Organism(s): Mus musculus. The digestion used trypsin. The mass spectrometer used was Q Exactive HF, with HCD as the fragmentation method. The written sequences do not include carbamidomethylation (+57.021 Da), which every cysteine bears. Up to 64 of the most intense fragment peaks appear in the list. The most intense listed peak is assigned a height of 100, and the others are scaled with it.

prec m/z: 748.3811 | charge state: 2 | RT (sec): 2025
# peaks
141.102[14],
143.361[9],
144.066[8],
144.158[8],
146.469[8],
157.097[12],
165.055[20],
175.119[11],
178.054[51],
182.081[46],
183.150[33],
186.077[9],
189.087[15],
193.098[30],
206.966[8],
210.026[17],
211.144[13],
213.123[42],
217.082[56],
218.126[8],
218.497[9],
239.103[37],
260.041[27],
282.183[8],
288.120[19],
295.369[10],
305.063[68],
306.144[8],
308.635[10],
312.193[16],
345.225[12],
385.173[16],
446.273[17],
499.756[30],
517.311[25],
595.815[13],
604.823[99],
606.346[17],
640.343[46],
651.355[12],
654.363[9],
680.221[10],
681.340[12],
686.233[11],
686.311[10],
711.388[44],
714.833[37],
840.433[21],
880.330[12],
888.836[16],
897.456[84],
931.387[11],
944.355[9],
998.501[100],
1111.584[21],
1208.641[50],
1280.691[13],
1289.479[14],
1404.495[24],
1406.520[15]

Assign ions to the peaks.
y1 +R 175.119
y3 +GI 345.225
y4 +T 446.273
y5 +A 517.311
y6 +H 654.363
y7 +G 711.388
y8 +E 840.433
y9 +G 897.456
y10 +T 998.501
y10++ 499.756
y11 +I 1111.584
y12 +P 1208.641
y12++ 604.823
y13++ +A 640.343
b2 +SE 217.082
b3 +A 288.120
b4 +P 385.173
y12-H2O++ 595.815
a2 189.087
PI-CO internal 183.150
PI internal 211.144
API internal 282.183
PIT internal 312.193

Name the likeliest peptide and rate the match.
* SEAPITGEGHATGIR | 99%

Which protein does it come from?
Seizure protein 6 (Sez6, Q7TSK2), residues 22 to 36.